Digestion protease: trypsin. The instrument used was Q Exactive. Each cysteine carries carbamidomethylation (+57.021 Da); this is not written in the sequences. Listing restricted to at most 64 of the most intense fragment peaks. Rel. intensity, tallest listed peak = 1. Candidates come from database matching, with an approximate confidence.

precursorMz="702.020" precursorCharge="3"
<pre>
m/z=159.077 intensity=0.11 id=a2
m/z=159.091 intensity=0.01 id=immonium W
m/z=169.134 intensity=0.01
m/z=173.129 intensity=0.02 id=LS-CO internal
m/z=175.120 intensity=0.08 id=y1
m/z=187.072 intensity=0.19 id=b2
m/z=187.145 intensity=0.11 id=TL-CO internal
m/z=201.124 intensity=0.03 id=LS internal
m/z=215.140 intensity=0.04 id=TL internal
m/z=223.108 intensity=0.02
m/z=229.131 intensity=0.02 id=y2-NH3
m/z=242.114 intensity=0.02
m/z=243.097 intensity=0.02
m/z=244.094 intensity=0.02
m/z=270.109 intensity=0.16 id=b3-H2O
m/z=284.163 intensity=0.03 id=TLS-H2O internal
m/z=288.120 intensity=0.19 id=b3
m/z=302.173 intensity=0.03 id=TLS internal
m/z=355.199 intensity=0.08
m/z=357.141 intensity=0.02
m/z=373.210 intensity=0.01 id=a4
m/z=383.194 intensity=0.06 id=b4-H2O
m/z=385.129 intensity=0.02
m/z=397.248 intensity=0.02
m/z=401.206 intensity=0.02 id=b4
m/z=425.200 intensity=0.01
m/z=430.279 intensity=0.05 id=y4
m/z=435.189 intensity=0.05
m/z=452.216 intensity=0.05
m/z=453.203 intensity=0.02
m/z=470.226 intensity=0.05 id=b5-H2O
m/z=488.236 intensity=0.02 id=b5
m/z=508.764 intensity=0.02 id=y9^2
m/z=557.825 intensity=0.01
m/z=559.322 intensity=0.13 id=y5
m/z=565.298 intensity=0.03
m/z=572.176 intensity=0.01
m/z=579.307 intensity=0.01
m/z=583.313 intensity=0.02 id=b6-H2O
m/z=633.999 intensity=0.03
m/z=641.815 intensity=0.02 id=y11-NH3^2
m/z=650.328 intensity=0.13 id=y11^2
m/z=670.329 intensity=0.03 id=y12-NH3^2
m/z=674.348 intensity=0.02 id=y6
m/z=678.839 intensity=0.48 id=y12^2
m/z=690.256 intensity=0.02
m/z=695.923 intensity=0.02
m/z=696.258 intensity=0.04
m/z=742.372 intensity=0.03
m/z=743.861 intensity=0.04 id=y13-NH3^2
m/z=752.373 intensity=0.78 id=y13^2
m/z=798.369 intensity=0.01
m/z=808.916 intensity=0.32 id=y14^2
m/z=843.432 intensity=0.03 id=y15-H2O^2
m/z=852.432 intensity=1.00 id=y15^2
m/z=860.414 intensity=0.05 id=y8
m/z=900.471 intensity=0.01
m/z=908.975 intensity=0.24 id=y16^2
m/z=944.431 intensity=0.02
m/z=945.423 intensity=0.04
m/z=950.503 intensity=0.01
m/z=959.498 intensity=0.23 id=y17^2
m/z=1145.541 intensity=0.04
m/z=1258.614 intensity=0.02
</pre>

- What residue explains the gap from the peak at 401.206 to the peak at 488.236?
  A gap of 87.030 fits serine (S), residue mass 87.032.

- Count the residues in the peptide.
  Residue count: 19.

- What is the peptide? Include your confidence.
  * GETLSIFGPWRGEDEALAR [0.99]

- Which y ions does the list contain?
  y1, y4, y5, y6, y8, y9, y11, y12, y13, y14, y15, y16 and y17.

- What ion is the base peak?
  You are looking at y15^2 at m/z 852.432, which corresponds to the last 15 residues (SIFGPWRGEDEALAR), charge 2+.